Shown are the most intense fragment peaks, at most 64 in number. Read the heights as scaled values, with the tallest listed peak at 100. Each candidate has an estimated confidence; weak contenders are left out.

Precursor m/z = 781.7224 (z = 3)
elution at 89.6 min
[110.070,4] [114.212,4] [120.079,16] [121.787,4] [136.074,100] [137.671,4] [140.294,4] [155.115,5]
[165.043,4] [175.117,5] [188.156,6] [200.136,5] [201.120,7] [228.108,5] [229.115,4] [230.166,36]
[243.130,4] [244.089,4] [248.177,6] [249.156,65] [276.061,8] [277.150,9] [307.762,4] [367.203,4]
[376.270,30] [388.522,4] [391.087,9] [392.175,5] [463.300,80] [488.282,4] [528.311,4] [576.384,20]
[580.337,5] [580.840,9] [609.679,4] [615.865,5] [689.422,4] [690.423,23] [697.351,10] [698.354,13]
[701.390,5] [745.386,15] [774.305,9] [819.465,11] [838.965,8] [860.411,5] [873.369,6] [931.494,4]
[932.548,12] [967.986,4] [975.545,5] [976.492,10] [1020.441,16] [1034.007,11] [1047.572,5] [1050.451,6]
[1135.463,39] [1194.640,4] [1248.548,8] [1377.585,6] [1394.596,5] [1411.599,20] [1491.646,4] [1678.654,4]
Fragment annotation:
mz,ion
136.07,imm. Y
463.30,y2
249.16,a2
230.17,tag ion
376.27,y1
690.42,y4
1411.60,b11
576.38,y3
120.08,imm. F
932.55,y6
1034.01,y15++
819.47,y5
976.49,y14++
391.09,internal DC[Carbamidomethyl]D
277.15,b2
276.06,internal DC[Carbamidomethyl]
838.97,y12++
201.12,internal LS
1050.45,b8
392.18,b3
1047.57,y7
967.99,y14-NH3++
1194.64,y8
229.12,internal ID
244.09,internal EN
243.13,internal LE
Top candidate: YIDC[Carbamidomethyl]DLNRVFDLENLSK[TMT6plex], near certain, 99%
Matched intensity: 66%; Bonds covered: 12 of 16; Source protein: Aspartoacylase (Aspa, Q8R3P0); Protein positions: 63-79; Taxon: Mus musculus; Neutral mass: 2342.145 Da

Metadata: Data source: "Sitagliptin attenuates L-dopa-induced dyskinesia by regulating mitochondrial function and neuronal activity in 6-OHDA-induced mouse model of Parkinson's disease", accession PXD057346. In terms of species, the sample is from Mus musculus. Experimental condition: run type: fraction series; material: striatum; mixed conditions: vehicle + L-dopa and sitagliptin + L-dopa; fraction: fraction 01. Cleavage enzyme: trypsin. Which instrument and fragmentation? Orbitrap Exploris 240 and HCD.